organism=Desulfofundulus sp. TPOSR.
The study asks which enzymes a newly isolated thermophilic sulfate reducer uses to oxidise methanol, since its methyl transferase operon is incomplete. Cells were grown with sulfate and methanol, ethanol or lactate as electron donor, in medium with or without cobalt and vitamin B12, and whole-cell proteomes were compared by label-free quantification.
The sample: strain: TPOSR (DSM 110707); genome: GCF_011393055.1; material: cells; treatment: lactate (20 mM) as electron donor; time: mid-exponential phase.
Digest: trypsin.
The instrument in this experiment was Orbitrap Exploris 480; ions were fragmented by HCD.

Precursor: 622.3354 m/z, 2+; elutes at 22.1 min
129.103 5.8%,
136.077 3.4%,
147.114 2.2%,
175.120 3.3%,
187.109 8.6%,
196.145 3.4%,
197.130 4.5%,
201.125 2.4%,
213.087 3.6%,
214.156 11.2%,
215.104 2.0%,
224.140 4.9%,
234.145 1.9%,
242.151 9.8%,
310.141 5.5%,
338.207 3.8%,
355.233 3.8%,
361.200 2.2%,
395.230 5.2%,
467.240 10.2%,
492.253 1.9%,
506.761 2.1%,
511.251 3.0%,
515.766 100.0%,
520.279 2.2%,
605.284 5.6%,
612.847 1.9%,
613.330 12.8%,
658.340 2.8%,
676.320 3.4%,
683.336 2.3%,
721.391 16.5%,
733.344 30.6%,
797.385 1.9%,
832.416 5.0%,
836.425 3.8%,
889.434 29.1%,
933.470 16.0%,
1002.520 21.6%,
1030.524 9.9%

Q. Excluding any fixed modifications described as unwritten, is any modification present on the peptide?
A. Nope.

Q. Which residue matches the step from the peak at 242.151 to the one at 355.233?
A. Here the gap is 113.082, a match for leucine or isoleucine (L/I) with its residue mass of 113.084.

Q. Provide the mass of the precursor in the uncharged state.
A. Take the m/z, subtract 1.00728, multiply what remains by 2, and you get 1242.656 Da.

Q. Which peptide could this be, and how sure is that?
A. QLIGVGAGQMNR
Probability correct: 99%
Next best: n/a

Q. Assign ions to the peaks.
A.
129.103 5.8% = ?,
136.077 3.4% = ?,
147.114 2.2% = ?,
175.120 3.3% = y1,
187.109 8.6% = ?,
196.145 3.4% = ?,
197.130 4.5% = ?,
201.125 2.4% = ?,
213.087 3.6% = ?,
214.156 11.2% = a2,
215.104 2.0% = ?,
224.140 4.9% = b2-H2O,
234.145 1.9% = ?,
242.151 9.8% = b2,
310.141 5.5% = ?,
338.207 3.8% = b3-NH3,
355.233 3.8% = b3,
361.200 2.2% = ?,
395.230 5.2% = b4-NH3,
467.240 10.2% = ?,
492.253 1.9% = ?,
506.761 2.1% = ?,
511.251 3.0% = ?,
515.766 100.0% = ?,
520.279 2.2% = ?,
605.284 5.6% = y5,
612.847 1.9% = ?,
613.330 12.8% = prec-H2O++,
658.340 2.8% = ?,
676.320 3.4% = y6,
683.336 2.3% = ?,
721.391 16.5% = ?,
733.344 30.6% = y7,
797.385 1.9% = ?,
832.416 5.0% = y8,
836.425 3.8% = ?,
889.434 29.1% = y9,
933.470 16.0% = ?,
1002.520 21.6% = y10,
1030.524 9.9% = ?
Likely also present: DVPPDPIYNSK (2+), giving y1 147.114, b2 215.104, y2 234.145, y4 511.251, y6 721.391, y8 933.470, y9 1030.524